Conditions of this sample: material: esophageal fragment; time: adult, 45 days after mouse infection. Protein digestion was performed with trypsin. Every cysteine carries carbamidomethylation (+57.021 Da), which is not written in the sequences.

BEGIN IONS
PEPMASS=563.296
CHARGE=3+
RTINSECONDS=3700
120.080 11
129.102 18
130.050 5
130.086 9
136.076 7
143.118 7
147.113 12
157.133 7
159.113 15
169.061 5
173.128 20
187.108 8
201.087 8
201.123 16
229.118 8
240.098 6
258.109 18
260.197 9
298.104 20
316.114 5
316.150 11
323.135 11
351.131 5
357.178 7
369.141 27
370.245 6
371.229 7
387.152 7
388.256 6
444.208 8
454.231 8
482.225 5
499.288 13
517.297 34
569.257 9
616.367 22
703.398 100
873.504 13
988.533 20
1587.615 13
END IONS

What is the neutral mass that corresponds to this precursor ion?
Computed: 1686.866 Da. Method: (m/z − 1.00728) × 3.

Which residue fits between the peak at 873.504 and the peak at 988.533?
Peak-to-peak difference 115.029; matches aspartate (D), residue mass 115.027.

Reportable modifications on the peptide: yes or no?
No, none to report.

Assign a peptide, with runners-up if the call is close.
EGEAISLDGLSVEQLK (confidence 0.99)

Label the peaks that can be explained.
129.102 y1-H2O
130.086 y1-NH3
147.113 y1
159.113 internal SV-CO
169.061 b2-H2O
173.128 internal IS-CO
187.108 internal SV
201.087 internal EA
201.123 internal IS
229.118 internal LD
240.098 internal EQ-H2O
258.109 internal EQ
260.197 y2
298.104 b3-H2O
316.114 b3
316.150 internal SLD
357.178 internal VEQ
369.141 b4-H2O
370.245 y3-H2O
371.229 y3-NH3
387.152 b4
388.256 y3
444.208 internal SVEQ
482.225 b5-H2O
499.288 y4-H2O
517.297 y4
569.257 b6-H2O
616.367 y5
703.398 y6
873.504 y8
988.533 y9